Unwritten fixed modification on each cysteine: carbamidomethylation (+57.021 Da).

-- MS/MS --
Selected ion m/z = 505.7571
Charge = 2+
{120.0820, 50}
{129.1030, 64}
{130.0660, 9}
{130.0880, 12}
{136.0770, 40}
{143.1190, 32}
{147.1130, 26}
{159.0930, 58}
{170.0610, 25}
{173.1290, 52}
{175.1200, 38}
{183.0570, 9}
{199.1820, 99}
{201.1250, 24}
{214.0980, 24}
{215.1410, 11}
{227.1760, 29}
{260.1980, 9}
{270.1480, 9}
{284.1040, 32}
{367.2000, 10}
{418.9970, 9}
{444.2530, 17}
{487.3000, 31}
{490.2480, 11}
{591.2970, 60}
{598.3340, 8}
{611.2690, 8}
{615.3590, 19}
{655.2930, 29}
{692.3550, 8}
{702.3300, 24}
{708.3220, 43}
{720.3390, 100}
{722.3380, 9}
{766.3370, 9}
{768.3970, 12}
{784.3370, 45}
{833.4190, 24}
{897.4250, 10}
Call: LLETTM(+15.99)MR
Match probability: 60%
Alternatives: LLETTMM(+15.99)R 40%
Precursor neutral mass: 1009.500 Da
Explained peaks, taking the likeliest candidate:
y1	175.1200
y5	655.2930
y6	784.3370
y7	897.4250
b2	227.1760
y4-CH4SO	490.2480
y5-CH4SO	591.2970
y6-CH4SO	720.3390
y7-CH4SO	833.4190
a2	199.1820

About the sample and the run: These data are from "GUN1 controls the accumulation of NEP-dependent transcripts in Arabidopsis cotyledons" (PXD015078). The sample was sourced from Arabidopsis thaliana. The sample: strain: Col-0; genotype: wild type; material: seedlings (cotyledons); treatment: lincomycin; time: 6 days after sowing; extract: soluble protein fraction. Peptides were produced with trypsin as the protease. Spectrometer: Q Exactive.